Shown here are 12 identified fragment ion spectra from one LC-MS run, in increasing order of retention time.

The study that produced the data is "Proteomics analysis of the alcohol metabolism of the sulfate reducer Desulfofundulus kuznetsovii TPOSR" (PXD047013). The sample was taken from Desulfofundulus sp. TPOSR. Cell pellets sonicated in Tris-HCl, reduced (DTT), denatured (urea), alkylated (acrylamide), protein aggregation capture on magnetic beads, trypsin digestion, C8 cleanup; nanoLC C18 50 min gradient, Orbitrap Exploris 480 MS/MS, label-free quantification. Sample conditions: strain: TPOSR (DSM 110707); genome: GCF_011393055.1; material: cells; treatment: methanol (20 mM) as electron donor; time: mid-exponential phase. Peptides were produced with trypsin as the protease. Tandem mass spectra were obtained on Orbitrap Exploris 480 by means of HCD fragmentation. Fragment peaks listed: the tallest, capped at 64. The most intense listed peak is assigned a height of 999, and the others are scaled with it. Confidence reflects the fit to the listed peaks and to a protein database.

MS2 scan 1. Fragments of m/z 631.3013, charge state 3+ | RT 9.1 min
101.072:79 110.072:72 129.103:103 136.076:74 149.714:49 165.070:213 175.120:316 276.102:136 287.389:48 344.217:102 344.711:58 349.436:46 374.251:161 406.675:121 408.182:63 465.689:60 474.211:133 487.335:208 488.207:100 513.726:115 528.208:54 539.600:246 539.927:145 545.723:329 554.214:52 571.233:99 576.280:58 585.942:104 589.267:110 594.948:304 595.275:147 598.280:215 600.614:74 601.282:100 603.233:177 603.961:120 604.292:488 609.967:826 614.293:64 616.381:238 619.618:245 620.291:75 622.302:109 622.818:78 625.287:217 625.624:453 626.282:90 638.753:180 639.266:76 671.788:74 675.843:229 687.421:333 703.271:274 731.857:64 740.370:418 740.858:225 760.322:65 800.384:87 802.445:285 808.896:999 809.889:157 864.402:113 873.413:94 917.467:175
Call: M[Oxidation]QHERNYDDAELAKR
Match confidence: firm
Peaks accounted for:
101.072 79 Imm-Q
110.072 72 Imm-H
129.103 103 ?
136.076 74 Imm-Y
149.714 49 ?
165.070 213 ?
175.120 316 y1+
276.102 136 b2+
287.389 48 ?
344.217 102 y6++
344.711 58 ?
349.436 46 ?
374.251 161 y3+
406.675 121 b6++
408.182 63 ?
465.689 60 ?
474.211 133 ?
487.335 208 y4+
488.207 100 b7++
513.726 115 ?
528.208 54 ?
539.600 246 y13+++
539.927 145 ?
545.723 329 b8++
554.214 52 ?
571.233 99 ?
576.280 58 ?
585.942 104 ?
589.267 110 y10-NH3++
594.948 304 ?
595.275 147 ?
598.280 215 ?
600.614 74 ?
601.282 100 ?
603.233 177 b9++
603.961 120 ?
604.292 488 ?
609.967 826 precursor-CH4SO+++
614.293 64 ?
616.381 238 y5+
619.618 245 ?
620.291 75 ?
622.302 109 ?
622.818 78 ?
625.287 217 precursor-H2O+++
625.624 453 precursor-NH3+++
626.282 90 ?
638.753 180 b10++
639.266 76 ?
671.788 74 ?
675.843 229 y11++
687.421 333 y6+
703.271 274 b11++
731.857 64 y12-NH3++
740.370 418 y12++
740.858 225 ?
760.322 65 ?
800.384 87 y13-NH3++
802.445 285 y7+
808.896 999 y13++
809.889 157 ?
864.402 113 y14-NH3++
873.413 94 ?
917.467 175 y8+

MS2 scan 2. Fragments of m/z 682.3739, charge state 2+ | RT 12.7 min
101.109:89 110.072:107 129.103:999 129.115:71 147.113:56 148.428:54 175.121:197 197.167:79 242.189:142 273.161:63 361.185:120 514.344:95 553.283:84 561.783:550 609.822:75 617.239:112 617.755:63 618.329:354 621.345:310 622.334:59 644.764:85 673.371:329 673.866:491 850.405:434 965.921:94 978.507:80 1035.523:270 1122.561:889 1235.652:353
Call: KLSGKNDFIGER
Match confidence: firm
Peaks accounted for:
101.109 89 a1+
110.072 107 ?
129.103 999 ?
129.115 71 Imm-R
147.113 56 ?
148.428 54 ?
175.121 197 y1+
197.167 79 ?
242.189 142 b2+
273.161 63 ?
361.185 120 y3+
514.344 95 b5+
553.283 84 ?
561.783 550 y10++
609.822 75 y11-NH3++
617.239 112 ?
617.755 63 ?
618.329 354 y11++
621.345 310 y5+
622.334 59 ?
644.764 85 ?
673.371 329 precursor-H2O++
673.866 491 precursor-NH3++
850.405 434 y7+
965.921 94 ?
978.507 80 y8+
1035.523 270 y9+
1122.561 889 y10+
1235.652 353 y11+

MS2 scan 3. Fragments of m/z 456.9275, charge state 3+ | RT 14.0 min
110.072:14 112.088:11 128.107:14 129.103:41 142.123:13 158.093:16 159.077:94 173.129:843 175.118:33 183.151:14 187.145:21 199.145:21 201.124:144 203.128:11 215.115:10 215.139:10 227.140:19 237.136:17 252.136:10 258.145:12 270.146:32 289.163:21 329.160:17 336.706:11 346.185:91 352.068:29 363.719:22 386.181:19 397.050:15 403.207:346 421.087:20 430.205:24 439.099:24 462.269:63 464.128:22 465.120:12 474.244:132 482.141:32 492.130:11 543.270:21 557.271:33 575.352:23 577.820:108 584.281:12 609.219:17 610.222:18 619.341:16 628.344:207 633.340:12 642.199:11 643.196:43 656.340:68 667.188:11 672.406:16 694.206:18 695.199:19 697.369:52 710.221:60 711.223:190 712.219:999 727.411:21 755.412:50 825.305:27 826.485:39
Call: ITGRDPGPITSVR
Match confidence: good
Peaks accounted for:
110.072 14 ?
112.088 11 Imm-R-NH3
128.107 14 ?
129.103 41 ?
142.123 13 ?
158.093 16 y1-NH3+
159.077 94 ?
173.129 843 ?
175.118 33 y1+
183.151 14 ?
187.145 21 a2+
199.145 21 ?
201.124 144 ?
203.128 11 ?
215.115 10 ?
215.139 10 b2+
227.140 19 ?
237.136 17 ?
252.136 10 ?
258.145 12 ?
270.146 32 ?
289.163 21 ?
329.160 17 ?
336.706 11 y6++
346.185 91 ?
352.068 29 ?
363.719 22 ?
386.181 19 ?
397.050 15 ?
403.207 346 ?
421.087 20 ?
430.205 24 ?
439.099 24 ?
462.269 63 y4+
464.128 22 ?
465.120 12 ?
474.244 132 ?
482.141 32 ?
492.130 11 ?
543.270 21 ?
557.271 33 ?
575.352 23 y5+
577.820 108 y11++
584.281 12 ?
609.219 17 ?
610.222 18 ?
619.341 16 y12-H2O++
628.344 207 y12++
633.340 12 ?
642.199 11 ?
643.196 43 ?
656.340 68 ?
667.188 11 ?
672.406 16 y6+
694.206 18 ?
695.199 19 ?
697.369 52 b7+
710.221 60 ?
711.223 190 ?
712.219 999 ?
727.411 21 ?
755.412 50 ?
825.305 27 ?
826.485 39 y8+

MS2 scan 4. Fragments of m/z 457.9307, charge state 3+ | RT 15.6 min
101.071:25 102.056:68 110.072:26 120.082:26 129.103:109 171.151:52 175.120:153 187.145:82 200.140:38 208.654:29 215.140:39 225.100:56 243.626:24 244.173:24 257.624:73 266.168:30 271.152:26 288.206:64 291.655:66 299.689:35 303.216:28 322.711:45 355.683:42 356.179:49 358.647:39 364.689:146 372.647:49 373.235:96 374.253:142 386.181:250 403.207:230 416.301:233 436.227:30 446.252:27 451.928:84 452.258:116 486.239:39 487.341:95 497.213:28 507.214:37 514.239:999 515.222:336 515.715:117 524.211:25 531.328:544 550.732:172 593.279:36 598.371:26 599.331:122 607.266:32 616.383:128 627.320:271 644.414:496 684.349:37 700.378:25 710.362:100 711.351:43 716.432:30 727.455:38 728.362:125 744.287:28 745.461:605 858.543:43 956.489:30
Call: RNDQITLDKIR
Match confidence: firm
Peaks accounted for:
101.071 25 Imm-Q
102.056 68 ?
110.072 26 ?
120.082 26 ?
129.103 109 ?
171.151 52 ?
175.120 153 y1+
187.145 82 internal-IT-CO
200.140 38 y3-NH3++
208.654 29 y3++
215.140 39 internal-IT
225.100 56 ?
243.626 24 ?
244.173 24 ?
257.624 73 b4++
266.168 30 y4++
271.152 26 b2+
288.206 64 y2+
291.655 66 ?
299.689 35 ?
303.216 28 ?
322.711 45 y5++
355.683 42 b6-H2O++
356.179 49 b6-NH3++
358.647 39 ?
364.689 146 b6++
372.647 49 ?
373.235 96 y6++
374.253 142 ?
386.181 250 b3+
403.207 230 ?
416.301 233 y3+
436.227 30 ?
446.252 27 ?
451.928 84 precursor-H2O+++
452.258 116 precursor-NH3+++
486.239 39 ?
487.341 95 ?
497.213 28 b4-NH3+
507.214 37 ?
514.239 999 b4+
515.222 336 ?
515.715 117 ?
524.211 25 ?
531.328 544 y4+
550.732 172 ?
593.279 36 ?
598.371 26 ?
599.331 122 b10++
607.266 32 ?
616.383 128 ?
627.320 271 b5+
644.414 496 y5+
684.349 37 ?
700.378 25 a6+
710.362 100 b6-H2O+
711.351 43 b6-NH3+
716.432 30 ?
727.455 38 y6-H2O+
728.362 125 b6+
744.287 28 ?
745.461 605 y6+
858.543 43 y7+
956.489 30 b8+

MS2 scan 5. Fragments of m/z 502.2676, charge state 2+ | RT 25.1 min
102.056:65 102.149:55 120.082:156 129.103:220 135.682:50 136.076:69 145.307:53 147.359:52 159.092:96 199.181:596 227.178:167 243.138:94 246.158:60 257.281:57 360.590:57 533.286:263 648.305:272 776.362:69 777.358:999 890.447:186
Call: LLEDTWAR
Match confidence: firm
Peaks accounted for:
102.056 65 Imm-E
102.149 55 ?
120.082 156 ?
129.103 220 ?
135.682 50 ?
136.076 69 ?
145.307 53 ?
147.359 52 ?
159.092 96 Imm-W
199.181 596 a2+
227.178 167 b2+
243.138 94 internal-LE
246.158 60 y2+
257.281 57 ?
360.590 57 ?
533.286 263 y4+
648.305 272 y5+
776.362 69 ?
777.358 999 y6+
890.447 186 y7+

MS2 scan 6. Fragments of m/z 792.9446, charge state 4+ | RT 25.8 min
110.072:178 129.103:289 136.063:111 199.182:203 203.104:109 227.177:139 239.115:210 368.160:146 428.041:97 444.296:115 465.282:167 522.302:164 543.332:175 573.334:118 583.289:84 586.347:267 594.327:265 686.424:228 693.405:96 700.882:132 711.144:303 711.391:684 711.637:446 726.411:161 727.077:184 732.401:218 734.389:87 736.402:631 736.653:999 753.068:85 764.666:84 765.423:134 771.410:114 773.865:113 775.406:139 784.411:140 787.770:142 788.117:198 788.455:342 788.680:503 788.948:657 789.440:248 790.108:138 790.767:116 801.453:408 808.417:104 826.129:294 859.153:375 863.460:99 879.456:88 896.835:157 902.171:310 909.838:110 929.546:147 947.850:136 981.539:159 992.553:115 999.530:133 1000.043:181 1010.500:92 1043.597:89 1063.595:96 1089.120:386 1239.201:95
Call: LITHEVDALPVVRPVEGGDKNKDLEVIGR
Match confidence: firm
Peaks accounted for:
110.072 178 Imm-H
129.103 289 ?
136.063 111 ?
199.182 203 a2+
203.104 109 ?
227.177 139 b2+
239.115 210 internal-TH
368.160 146 internal-THE
428.041 97 ?
444.296 115 y4+
465.282 167 b4+
522.302 164 y9++
543.332 175 ?
573.334 118 y5+
583.289 84 ?
586.347 267 y10++
594.327 265 b5+
686.424 228 y6+
693.405 96 b6+
700.882 132 y13++
711.144 303 y26++++
711.391 684 y26++++ iso1
711.637 446 y26++++ iso2
726.411 161 y20+++
727.077 184 ?
732.401 218 ?
734.389 87 ?
736.402 631 y27++++
736.653 999 y27++++ iso1
753.068 85 ?
764.666 84 ?
765.423 134 ?
771.410 114 ?
773.865 113 ?
775.406 139 ?
784.411 140 y7-NH3+
787.770 142 y22+++
788.117 198 ?
788.455 342 precursor-H2O++++
788.680 503 precursor-NH3++++
788.948 657 ?
789.440 248 ?
790.108 138 b22+++
790.767 116 ?
801.453 408 y7+
808.417 104 b7+
826.129 294 y23+++
859.153 375 y24+++
863.460 99 y16++
879.456 88 b8+
896.835 157 ?
902.171 310 y25+++
909.838 110 ?
929.546 147 y8+
947.850 136 y26+++
981.539 159 y27+++
992.553 115 b9+
999.530 133 b19++
1000.043 181 ?
1010.500 92 ?
1043.597 89 y9+
1063.595 96 b20++
1089.120 386 y20++
1239.201 95 ?

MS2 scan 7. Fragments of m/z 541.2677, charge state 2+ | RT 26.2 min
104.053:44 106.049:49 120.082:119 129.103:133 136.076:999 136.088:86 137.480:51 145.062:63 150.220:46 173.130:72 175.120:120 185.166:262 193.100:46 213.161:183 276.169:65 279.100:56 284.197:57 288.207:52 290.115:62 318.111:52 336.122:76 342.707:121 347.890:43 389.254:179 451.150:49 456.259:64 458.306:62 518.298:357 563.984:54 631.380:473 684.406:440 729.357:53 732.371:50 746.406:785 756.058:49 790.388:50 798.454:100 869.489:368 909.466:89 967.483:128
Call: DGYDLELTR
Match confidence: firm
Peaks accounted for:
104.053 44 ?
106.049 49 ?
120.082 119 ?
129.103 133 ?
136.076 999 Imm-Y
136.088 86 ?
137.480 51 ?
145.062 63 a2+
150.220 46 ?
173.130 72 ?
175.120 120 y1+
185.166 262 ?
193.100 46 ?
213.161 183 ?
276.169 65 y2+
279.100 56 internal-YD
284.197 57 ?
288.207 52 ?
290.115 62 ?
318.111 52 b3-H2O+
336.122 76 b3+
342.707 121 ?
347.890 43 ?
389.254 179 y3+
451.150 49 b4+
456.259 64 ?
458.306 62 ?
518.298 357 y4+
563.984 54 ?
631.380 473 y5+
684.406 440 ?
729.357 53 ?
732.371 50 ?
746.406 785 y6+
756.058 49 ?
790.388 50 ?
798.454 100 ?
869.489 368 ?
909.466 89 y7+
967.483 128 ?

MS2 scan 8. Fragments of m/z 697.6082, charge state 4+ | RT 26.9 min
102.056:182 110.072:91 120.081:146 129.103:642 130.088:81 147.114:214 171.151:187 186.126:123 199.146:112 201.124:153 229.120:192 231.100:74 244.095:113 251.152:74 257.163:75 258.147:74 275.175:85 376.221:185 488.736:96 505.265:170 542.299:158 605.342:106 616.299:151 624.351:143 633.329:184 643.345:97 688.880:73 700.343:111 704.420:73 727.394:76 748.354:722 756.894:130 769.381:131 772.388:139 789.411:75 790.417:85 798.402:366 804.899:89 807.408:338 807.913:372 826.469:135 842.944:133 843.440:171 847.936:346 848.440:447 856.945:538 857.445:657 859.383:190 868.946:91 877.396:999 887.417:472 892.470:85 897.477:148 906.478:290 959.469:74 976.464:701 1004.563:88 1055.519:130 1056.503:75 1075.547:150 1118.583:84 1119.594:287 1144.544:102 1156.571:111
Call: GKAGDITEDPATKDLTVVVEDQETQK
Match confidence: firm
Peaks accounted for:
102.056 182 Imm-E
110.072 91 ?
120.081 146 b3-H2O++
129.103 642 y1-H2O+
130.088 81 y1-NH3+
147.114 214 y1+
171.151 187 internal-VV-CO
186.126 123 b2+
199.146 112 internal-VV
201.124 153 internal-TV
229.120 192 internal-DI
231.100 74 internal-TE
244.095 113 internal-DQ
251.152 74 ?
257.163 75 b3+
258.147 74 y2-NH3+
275.175 85 y2+
376.221 185 y3+
488.736 96 y8++
505.265 170 y4+
542.299 158 b6+
605.342 106 ?
616.299 151 y5-NH3+
624.351 143 ?
633.329 184 y5+
643.345 97 b7+
688.880 73 ?
700.343 111 b14++
704.420 73 ?
727.394 76 ?
748.354 722 y6+
756.894 130 b15++
769.381 131 ?
772.388 139 b8+
789.411 75 ?
790.417 85 ?
798.402 366 b16-H2O++
804.899 89 ?
807.408 338 b16++
807.913 372 y14-NH3++
826.469 135 ?
842.944 133 ?
843.440 171 ?
847.936 346 b17-H2O++
848.440 447 b17-NH3++
856.945 538 b17++
857.445 657 b17++ iso1
859.383 190 y7-H2O+
868.946 91 ?
877.396 999 y7+
887.417 472 b9+
892.470 85 ?
897.477 148 b18-H2O++
906.478 290 b18++
959.469 74 ?
976.464 701 y8+
1004.563 88 ?
1055.519 130 b11+
1056.503 75 ?
1075.547 150 ?
1118.583 84 ?
1119.594 287 ?
1144.544 102 ?
1156.571 111 ?

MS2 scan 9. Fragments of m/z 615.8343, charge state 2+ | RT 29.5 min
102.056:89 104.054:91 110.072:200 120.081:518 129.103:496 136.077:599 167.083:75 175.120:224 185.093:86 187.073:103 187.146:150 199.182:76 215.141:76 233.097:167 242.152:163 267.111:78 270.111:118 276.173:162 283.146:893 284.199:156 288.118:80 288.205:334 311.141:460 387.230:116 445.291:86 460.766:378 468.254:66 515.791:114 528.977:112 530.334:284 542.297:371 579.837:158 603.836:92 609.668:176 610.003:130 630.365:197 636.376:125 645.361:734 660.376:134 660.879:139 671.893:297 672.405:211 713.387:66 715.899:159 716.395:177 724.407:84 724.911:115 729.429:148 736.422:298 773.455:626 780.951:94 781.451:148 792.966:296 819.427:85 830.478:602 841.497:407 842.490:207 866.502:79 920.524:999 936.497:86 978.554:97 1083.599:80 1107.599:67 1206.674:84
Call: FYFKDIEIR
Match confidence: firm
Peaks accounted for:
102.056 89 Imm-E
104.054 91 ?
110.072 200 ?
120.081 518 Imm-F
129.103 496 ?
136.077 599 Imm-Y
167.083 75 ?
175.120 224 y1+
185.093 86 ?
187.073 103 ?
187.146 150 ?
199.182 76 ?
215.141 76 ?
233.097 167 ?
242.152 163 ?
267.111 78 ?
270.111 118 ?
276.173 162 internal-FK
283.146 893 a2+
284.199 156 ?
288.118 80 ?
288.205 334 y2+
311.141 460 b2+
387.230 116 y6++
445.291 86 ?
460.766 378 y7++
468.254 66 ?
515.791 114 ?
528.977 112 ?
530.334 284 y4+
542.297 371 y8++
579.837 158 ?
603.836 92 ?
609.668 176 ?
610.003 130 ?
630.365 197 ?
636.376 125 ?
645.361 734 y5+
660.376 134 ?
660.879 139 ?
671.893 297 ?
672.405 211 ?
713.387 66 ?
715.899 159 ?
716.395 177 ?
724.407 84 ?
724.911 115 ?
729.429 148 ?
736.422 298 ?
773.455 626 y6+
780.951 94 ?
781.451 148 ?
792.966 296 ?
819.427 85 ?
830.478 602 ?
841.497 407 ?
842.490 207 ?
866.502 79 ?
920.524 999 y7+
936.497 86 ?
978.554 97 ?
1083.599 80 y8+
1107.599 67 ?
1206.674 84 ?
Apparently also in the isolation window: LGIIQIVEHPALDAARK (3+), giving b3+ 284.199 | y4+ 445.291 | y8+ 841.497 | y9+ 978.554 | y10+ 1107.599 | y11+ 1206.674

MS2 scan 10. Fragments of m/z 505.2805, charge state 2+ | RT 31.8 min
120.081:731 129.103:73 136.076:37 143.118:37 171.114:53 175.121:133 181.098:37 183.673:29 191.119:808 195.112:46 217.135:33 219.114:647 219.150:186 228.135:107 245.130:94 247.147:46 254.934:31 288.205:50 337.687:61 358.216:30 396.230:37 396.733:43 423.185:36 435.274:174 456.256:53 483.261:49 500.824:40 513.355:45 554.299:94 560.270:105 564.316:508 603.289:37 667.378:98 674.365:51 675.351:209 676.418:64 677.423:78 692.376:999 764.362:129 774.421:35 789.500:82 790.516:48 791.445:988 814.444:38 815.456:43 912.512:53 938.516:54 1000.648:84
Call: AFVQEFLR
Match confidence: firm
Peaks accounted for:
120.081 731 Imm-F
129.103 73 ?
136.076 37 ?
143.118 37 ?
171.114 53 ?
175.121 133 y1+
181.098 37 ?
183.673 29 ?
191.119 808 a2+
195.112 46 ?
217.135 33 ?
219.114 647 b2+
219.150 186 internal-FV-CO
228.135 107 internal-VQ
245.130 94 ?
247.147 46 internal-FV
254.934 31 ?
288.205 50 y2+
337.687 61 y5-H2O++
358.216 30 ?
396.230 37 y6++
396.733 43 ?
423.185 36 ?
435.274 174 y3+
456.256 53 ?
483.261 49 ?
500.824 40 ?
513.355 45 ?
554.299 94 ?
560.270 105 ?
564.316 508 y4+
603.289 37 ?
667.378 98 ?
674.365 51 y5-H2O+
675.351 209 y5-NH3+
676.418 64 ?
677.423 78 ?
692.376 999 y5+
764.362 129 ?
774.421 35 y6-NH3+
789.500 82 ?
790.516 48 ?
791.445 988 y6+
814.444 38 ?
815.456 43 ?
912.512 53 ?
938.516 54 y7+
1000.648 84 ?

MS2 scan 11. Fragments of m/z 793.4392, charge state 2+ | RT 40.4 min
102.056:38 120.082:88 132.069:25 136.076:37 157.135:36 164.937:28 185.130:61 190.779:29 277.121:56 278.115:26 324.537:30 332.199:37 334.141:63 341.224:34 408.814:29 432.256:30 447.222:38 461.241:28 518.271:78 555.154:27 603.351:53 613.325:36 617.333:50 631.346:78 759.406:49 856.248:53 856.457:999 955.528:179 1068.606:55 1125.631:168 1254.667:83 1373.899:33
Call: AIFEGLVPGIEEVGR
Match confidence: firm
Peaks accounted for:
102.056 38 Imm-E
120.082 88 Imm-F
132.069 25 ?
136.076 37 ?
157.135 36 a2+
164.937 28 ?
185.130 61 b2+
190.779 29 ?
277.121 56 internal-FE
278.115 26 ?
324.537 30 ?
332.199 37 b3+
334.141 63 internal-FEG
341.224 34 ?
408.814 29 ?
432.256 30 ?
447.222 38 ?
461.241 28 b4+
518.271 78 b5+
555.154 27 ?
603.351 53 a6+
613.325 36 ?
617.333 50 ?
631.346 78 b6+
759.406 49 y7+
856.248 53 ?
856.457 999 y8+
955.528 179 y9+
1068.606 55 y10+
1125.631 168 y11+
1254.667 83 y12+
1373.899 33 ?

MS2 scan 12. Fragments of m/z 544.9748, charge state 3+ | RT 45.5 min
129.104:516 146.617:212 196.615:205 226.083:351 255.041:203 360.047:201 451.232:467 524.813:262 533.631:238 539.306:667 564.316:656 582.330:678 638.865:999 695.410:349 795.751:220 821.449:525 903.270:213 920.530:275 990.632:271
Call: ENLLDKVEKLFER
Match confidence: firm
Peaks accounted for:
129.104 516 ?
146.617 212 ?
196.615 205 ?
226.083 351 b2-H2O+
255.041 203 ?
360.047 201 ?
451.232 467 y3+
524.813 262 y8++
533.631 238 ?
539.306 667 ?
564.316 656 y4+
582.330 678 y9++
638.865 999 y10++
695.410 349 y11++
795.751 220 ?
821.449 525 y6+
903.270 213 ?
920.530 275 y7+
990.632 271 ?